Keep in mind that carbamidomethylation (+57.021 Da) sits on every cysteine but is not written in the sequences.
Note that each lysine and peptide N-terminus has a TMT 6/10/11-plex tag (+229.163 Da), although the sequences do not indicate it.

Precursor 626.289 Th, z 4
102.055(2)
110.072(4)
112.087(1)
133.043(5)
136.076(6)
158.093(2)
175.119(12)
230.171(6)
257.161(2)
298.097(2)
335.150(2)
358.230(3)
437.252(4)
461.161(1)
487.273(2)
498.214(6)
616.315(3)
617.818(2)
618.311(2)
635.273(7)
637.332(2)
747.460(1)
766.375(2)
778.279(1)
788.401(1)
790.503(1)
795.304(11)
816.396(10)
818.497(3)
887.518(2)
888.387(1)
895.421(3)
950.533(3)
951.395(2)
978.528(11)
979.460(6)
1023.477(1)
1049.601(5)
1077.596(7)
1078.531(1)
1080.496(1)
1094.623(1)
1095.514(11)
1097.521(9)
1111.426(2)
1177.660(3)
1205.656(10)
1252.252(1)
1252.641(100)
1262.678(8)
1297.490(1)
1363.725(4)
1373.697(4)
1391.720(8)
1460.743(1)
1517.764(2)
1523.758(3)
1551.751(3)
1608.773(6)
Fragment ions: y1 175.119, y2 335.150, y3 498.214, y4 635.273, y5 795.304, y7 951.395, y8 1111.426, y10 1297.490, b2 747.460, b3 818.497, b4 978.528, b5 1077.596, b6 1205.656, b7 1262.678, b8 1391.720, b9 1551.751, b10 1608.773, y1-NH3 158.093, y5-NH3 778.279, b8-H2O 1373.697, a3 790.503, a4 950.533, a5 1049.601, a6 1177.660, a8 1363.725, a9 1523.758, internal CHY 461.161, imm E 102.055, imm H 110.072, imm R-NH3 112.087, imm C(cam) 133.043, imm Y 136.076, whole tag 230.171
Suggested sequence: CKACVQGECGVCHYCR
ID confidence: high
Alternatives: none close
Molecular formula: C95[13C]8H166N30[15N]2O30S5
Intensity explained: 47%
Backbone bonds with an ion: 14 of 15
Protein: Lysine-specific demethylase 2A (KDM2A, Q9Y2K7)
Position in protein: 574-589
Neutral mass: 2501.127 Da
Residues the ladder does not order: C1-K2

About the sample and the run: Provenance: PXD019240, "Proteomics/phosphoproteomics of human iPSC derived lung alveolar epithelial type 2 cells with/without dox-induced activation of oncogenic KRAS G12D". Sample: Homo sapiens. Sample details: strain: iPSC line with NKX2-1 GFP and SFTPC tdTomato reporters; material: iPSC-derived alveolar epithelial type 2 cells; genotype: doxycycline-inducible KRAS G12D in AAVS1; extract: whole proteome; tmt mix: doxycycline vs vehicle. The peptides come from proteins digested with trypsin. Recorded on Q Exactive HF-X. Processing: isotope clusters collapsed and converted to charge 1; other peaks left as measured.